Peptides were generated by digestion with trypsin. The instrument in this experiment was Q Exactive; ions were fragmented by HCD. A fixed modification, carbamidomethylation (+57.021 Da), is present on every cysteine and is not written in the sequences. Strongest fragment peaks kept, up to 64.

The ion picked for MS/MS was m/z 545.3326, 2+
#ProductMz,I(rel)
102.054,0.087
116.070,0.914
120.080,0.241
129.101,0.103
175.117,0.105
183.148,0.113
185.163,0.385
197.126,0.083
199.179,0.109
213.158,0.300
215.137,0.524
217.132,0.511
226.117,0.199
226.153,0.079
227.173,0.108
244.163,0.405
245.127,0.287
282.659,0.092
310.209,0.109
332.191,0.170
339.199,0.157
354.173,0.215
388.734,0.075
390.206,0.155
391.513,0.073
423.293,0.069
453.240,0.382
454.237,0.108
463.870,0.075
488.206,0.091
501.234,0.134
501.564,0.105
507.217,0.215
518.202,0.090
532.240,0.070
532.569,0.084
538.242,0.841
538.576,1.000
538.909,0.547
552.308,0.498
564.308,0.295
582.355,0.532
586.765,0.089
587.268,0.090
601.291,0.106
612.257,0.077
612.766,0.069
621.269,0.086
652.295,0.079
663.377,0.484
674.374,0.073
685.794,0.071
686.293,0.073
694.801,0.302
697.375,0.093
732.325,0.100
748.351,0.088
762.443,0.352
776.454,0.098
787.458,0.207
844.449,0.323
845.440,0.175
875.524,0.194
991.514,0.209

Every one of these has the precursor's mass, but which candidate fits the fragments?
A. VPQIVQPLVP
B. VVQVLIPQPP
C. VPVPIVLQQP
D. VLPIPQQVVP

The peptide is VLPIPQQVVP (D). In terms of matched b and y ions, the counts are 5 for A, 1 for B, 2 for C and 7 for D.

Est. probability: 99%
Annotation:
116.070  y1
215.137  y2
213.158  b2
310.209  b3
423.293  b4
776.454  b7
875.524  b8
197.126  y2-H2O
185.163  a2